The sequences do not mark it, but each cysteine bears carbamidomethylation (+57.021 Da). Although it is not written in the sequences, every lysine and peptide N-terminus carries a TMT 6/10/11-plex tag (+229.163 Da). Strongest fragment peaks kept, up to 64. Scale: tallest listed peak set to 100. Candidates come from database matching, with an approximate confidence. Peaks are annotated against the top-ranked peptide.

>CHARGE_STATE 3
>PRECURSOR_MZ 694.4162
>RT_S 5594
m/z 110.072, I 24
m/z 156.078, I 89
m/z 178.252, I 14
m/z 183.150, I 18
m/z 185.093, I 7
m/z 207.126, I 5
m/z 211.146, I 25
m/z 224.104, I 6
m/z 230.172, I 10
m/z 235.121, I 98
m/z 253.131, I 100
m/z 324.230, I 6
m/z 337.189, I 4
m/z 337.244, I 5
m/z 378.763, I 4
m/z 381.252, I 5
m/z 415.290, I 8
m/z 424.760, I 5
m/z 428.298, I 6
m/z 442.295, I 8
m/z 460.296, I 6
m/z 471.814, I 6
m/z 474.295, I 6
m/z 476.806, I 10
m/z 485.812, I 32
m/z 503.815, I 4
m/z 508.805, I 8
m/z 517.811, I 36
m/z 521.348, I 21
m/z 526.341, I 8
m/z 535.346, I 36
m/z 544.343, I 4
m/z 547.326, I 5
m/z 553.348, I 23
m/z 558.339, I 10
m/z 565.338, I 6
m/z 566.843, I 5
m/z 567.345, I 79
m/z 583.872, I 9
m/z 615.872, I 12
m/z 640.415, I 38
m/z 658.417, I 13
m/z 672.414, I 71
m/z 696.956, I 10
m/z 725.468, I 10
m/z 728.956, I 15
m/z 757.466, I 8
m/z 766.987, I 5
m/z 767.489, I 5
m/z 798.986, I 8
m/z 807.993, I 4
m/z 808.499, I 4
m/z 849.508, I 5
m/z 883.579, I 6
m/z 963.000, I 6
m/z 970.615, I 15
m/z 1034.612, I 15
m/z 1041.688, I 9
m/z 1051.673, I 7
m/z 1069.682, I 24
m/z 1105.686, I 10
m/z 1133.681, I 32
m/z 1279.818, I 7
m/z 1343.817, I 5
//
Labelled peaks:
m/z 156.078: y1
m/z 253.131: y2
m/z 424.760: b3(2+)
m/z 474.295: b4(2+)
m/z 1034.612: b5
m/z 517.811: b5(2+)
m/z 1133.681: b6
m/z 567.345: b6(2+)
m/z 615.872: b7(2+)
m/z 1343.817: b8
m/z 672.414: b8(2+)
m/z 728.956: b9(2+)
m/z 757.466: b10(2+)
m/z 807.993: b11(2+)
m/z 235.121: y2-H2O
m/z 883.579: b4-CH4SO
m/z 970.615: b5-CH4SO
m/z 508.805: b5-H2O(2+)
m/z 1069.682: b6-CH4SO
m/z 558.339: b6-H2O(2+)
m/z 1279.818: b8-CH4SO
m/z 798.986: b11-H2O(2+)
m/z 849.508: b12-H2O(2+)
m/z 1105.686: a6
m/z 183.150: int(PL-CO)
m/z 211.146: int(PL)
m/z 324.230: int(PLI)
m/z 381.252: int(PLIG)
m/z 110.072: Imm-H
m/z 230.172: intact tag
m/z 808.499: b11(2+)+i
Call: KNM[+15.9949]VSVPLIGTTIPH (confident)
Mods: oxidation on M3 | Formula: C88[13C]8H163N21[15N]2O25S | Error: +7.1 ppm | Cleavages seen: 11 of 14 | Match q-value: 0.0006 | Source protein: Small ribosomal subunit protein uS5 (rpsE, B8G1Y3) | Location: 69-83 | Precursor neutral mass: 2080.227 Da | Specificity: one end was not made by the enzyme | Residues whose order the peaks leave open: K1-M3, T12-I13

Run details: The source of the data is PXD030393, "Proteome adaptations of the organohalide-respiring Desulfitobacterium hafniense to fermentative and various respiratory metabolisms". Sample: Desulfitobacterium hafniense DCB-2. Sample details: strain: DCB-2; material: cells; extract: OFF-Gel peptide fraction; fraction: 11. The peptides result from digestion with trypsin. Data were collected with HCD fragmentation on Orbitrap Fusion Lumos.